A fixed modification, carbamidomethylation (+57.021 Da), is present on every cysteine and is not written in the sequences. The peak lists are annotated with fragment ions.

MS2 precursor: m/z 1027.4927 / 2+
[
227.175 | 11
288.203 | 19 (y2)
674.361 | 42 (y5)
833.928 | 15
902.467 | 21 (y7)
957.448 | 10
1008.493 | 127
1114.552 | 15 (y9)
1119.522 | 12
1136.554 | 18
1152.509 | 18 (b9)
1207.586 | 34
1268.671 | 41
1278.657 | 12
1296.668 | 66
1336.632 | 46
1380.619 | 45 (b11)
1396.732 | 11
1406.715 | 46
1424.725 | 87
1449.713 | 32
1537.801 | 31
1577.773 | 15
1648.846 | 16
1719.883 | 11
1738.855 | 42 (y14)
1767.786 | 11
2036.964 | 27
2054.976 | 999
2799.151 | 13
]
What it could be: {"WEAYFSRPDIDAWELR": 0.90}
Modifications: none; Chemical formula: C96H132N24O27; Monoisotopic mass: 2052.9694 Da; Precursor error: +0.7 ppm; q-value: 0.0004; Precursor neutral mass: 2052.971 Da

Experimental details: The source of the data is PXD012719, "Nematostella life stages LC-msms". Sample source (organism): Nematostella vectensis. Protein cleavage by trypsin. Measurements were performed with Q Exactive as the instrument. These are deconvoluted peaks, so an ion of higher charge, the precursor included, can appear at its 1+ m/z.